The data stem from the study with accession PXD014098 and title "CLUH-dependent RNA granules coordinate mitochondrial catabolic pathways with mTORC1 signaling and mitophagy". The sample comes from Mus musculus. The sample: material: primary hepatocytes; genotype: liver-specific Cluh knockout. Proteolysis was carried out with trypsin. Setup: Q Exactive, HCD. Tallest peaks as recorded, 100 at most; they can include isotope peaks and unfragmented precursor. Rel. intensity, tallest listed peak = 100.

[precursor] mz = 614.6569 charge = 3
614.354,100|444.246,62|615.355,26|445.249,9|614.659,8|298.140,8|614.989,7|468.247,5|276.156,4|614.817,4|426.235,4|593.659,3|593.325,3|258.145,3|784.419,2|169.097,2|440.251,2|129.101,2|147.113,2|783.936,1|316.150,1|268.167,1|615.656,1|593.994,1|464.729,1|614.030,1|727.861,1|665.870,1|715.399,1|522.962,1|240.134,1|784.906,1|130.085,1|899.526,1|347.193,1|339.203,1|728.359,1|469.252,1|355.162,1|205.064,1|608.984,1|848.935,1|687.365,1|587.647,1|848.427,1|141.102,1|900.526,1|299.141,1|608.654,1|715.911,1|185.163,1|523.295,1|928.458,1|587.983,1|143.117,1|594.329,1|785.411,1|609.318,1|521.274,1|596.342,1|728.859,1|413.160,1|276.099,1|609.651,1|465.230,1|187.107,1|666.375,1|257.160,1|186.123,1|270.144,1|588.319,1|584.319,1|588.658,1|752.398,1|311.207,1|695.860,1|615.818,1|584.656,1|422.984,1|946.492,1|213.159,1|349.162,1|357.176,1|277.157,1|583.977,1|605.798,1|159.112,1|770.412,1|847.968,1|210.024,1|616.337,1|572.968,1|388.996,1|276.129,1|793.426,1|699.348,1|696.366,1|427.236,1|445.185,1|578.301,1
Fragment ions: 129.10 [y(1)-H2O], 130.09 [y(1)-NH3], 147.11 [y(1)], 205.06 [b(2)], 257.16 [y(2)-H2O], 258.15 [y(2)-NH3], 276.10 [b(3)], 349.16 [b(4)-CH4SO], 413.16 [b(4)], 522.96 [y(14)+++], 523.30 [y(14)+++ isotope], 593.33 [parent-CH4SO+++], 593.66 [parent-CH4SO+++ isotope], 593.99 [parent-CH4SO+++ 2nd isotope], 594.33 [parent-CH4SO+++ 3rd isotope], 608.65 [parent-H2O+++], 608.98 [parent-NH3+++], 609.32 [parent-NH3+++ isotope], 609.65 [parent-NH3+++ 2nd isotope], 614.66 [parent+++], 614.99 [parent+++ isotope], 616.34 [y(11)++], 665.87 [y(12)++], 666.38 [y(12)++ isotope], 699.35 [b(13)++], 715.40 [y(13)++], 727.86 [b(14)++], 728.36 [b(14)++ isotope], 728.86 [b(14)++ 2nd isotope], 783.94 [y(14)++], 847.97 [y(16)++], 848.43 [b(16)++], 848.94 [b(16)++ isotope], 946.49 [y(8)]
Leading candidate: M[Oxidation]GAHVVLTARSEEGLQK - very likely, 90%
PTMs: oxidation on M1; Calculated mass: 1840.9465 Da; Cleavages seen: 10 of 16; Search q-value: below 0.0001; Protein's organism: Mus musculus; Precursor neutral mass: 1840.949 Da